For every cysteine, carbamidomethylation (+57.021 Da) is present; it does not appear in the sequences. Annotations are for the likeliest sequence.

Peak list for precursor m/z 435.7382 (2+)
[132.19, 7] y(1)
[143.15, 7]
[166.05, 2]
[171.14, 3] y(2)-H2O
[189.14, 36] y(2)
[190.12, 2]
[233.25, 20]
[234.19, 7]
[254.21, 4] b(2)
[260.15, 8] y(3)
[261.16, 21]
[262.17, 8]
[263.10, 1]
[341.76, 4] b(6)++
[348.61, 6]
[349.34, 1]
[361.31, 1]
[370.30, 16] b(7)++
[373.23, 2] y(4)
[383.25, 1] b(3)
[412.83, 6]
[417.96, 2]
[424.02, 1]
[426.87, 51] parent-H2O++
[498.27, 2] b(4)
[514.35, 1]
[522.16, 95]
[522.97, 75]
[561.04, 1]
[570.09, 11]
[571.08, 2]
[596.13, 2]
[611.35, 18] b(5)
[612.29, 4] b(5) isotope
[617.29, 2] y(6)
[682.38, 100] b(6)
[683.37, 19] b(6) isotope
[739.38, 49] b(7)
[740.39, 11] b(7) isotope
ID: RPEDLAGL
Estimated probability: 0.99
Elemental formula: C37H63N11O13; Precursor error: +1.3 ppm; Protein: Vasorin (VASN, Q6EMK4); Species: Homo sapiens; Observed mass: 869.462 Da; Stretches of unproven order: R1-P2

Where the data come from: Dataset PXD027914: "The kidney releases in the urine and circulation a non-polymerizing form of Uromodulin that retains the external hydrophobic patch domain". Organism: Homo sapiens. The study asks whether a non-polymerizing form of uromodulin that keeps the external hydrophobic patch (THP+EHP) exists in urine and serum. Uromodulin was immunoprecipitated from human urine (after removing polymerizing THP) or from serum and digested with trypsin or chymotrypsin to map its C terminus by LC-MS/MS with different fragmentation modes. The protease used was chymotrypsin. Method used for fragmentation: CID. Fragment tolerance: 0.5 m/z.